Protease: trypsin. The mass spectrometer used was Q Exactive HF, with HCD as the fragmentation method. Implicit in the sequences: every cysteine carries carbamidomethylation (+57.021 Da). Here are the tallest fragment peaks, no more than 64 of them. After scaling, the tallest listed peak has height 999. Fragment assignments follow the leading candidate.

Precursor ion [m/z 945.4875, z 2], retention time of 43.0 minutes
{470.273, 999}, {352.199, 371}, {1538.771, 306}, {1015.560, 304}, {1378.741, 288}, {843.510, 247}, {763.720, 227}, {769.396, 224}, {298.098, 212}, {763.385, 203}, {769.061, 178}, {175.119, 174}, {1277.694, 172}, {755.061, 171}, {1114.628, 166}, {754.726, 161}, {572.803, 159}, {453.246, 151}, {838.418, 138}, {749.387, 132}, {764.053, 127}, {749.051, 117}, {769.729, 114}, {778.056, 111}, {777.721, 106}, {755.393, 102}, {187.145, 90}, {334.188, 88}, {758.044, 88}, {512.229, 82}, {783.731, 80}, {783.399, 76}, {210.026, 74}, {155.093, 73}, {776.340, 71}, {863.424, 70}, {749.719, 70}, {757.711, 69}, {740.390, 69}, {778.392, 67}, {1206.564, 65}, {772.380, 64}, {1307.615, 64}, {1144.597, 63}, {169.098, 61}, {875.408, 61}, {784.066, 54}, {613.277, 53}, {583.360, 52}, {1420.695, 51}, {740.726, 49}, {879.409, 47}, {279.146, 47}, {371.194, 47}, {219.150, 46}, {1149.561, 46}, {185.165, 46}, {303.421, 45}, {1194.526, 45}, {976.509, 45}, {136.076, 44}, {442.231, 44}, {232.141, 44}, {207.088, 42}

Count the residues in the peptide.
Number of residues: 16.

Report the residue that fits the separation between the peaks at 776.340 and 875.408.
The step is 99.068; valine (V) has residue mass 99.068 and matches it.

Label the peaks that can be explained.
y4 = 470.273, b3 = 352.199, y13 = 1538.771, y9 = 1015.560, y12 = 1378.741, y7 = 843.510, int. HC = 298.098, y1 = 175.119, y11 = 1277.694, y10 = 1114.628, y4-NH3 = 453.246, y14^2 = 838.418, a2 = 187.145, b3-H2O = 334.188, b4 = 512.229, b6 = 776.340, b11 = 1307.615, b7 = 875.408, b5 = 613.277, y5 = 583.360, b12 = 1420.695, b10 = 1194.526, imm. Y = 136.076

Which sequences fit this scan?
1) TIHCTYVGDFLIPPTR [very strong, 99%]

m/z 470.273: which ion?
The m/z 470.273 peak is y4, meaning the last 4 residues (PPTR), charge 1+.

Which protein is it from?
Uncharacterized protein (NITINOP_0475, A0A0S4KT03), residues 13 to 28.